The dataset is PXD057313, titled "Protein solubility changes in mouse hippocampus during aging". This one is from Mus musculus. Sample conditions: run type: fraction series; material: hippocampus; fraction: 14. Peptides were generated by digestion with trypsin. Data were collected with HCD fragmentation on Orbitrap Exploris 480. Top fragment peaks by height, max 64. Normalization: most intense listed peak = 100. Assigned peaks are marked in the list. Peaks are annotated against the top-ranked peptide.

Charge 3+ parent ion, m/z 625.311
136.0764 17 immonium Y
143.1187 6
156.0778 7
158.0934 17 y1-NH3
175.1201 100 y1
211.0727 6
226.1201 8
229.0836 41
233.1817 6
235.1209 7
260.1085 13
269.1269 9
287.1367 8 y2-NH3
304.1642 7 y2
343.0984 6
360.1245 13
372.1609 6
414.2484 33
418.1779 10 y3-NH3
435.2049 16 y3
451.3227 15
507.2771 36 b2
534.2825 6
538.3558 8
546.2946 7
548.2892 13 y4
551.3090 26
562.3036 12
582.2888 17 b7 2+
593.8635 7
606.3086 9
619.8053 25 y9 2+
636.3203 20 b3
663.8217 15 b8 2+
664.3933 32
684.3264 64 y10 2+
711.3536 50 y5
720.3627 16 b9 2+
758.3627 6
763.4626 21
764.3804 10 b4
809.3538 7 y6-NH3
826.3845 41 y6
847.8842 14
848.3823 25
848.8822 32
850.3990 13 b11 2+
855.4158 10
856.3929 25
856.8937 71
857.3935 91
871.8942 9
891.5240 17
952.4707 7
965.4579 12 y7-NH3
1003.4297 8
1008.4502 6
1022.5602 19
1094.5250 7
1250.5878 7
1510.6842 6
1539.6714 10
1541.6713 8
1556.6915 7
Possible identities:
* (+304.21)-SDEQQRDYLMER (99%)
PTMs: a TMTpro tag on the N-terminus
Intensity explained: 43%
Bond coverage: 9 of 11
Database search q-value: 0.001
From protein: Protein furry homolog (Fry, E9Q8I9)
Protein positions: 155-166
Protein's organism: Mus musculus
Precursor neutral mass: 1872.911 Da
Residues whose order the peaks leave open: S1-D2, Q5-R6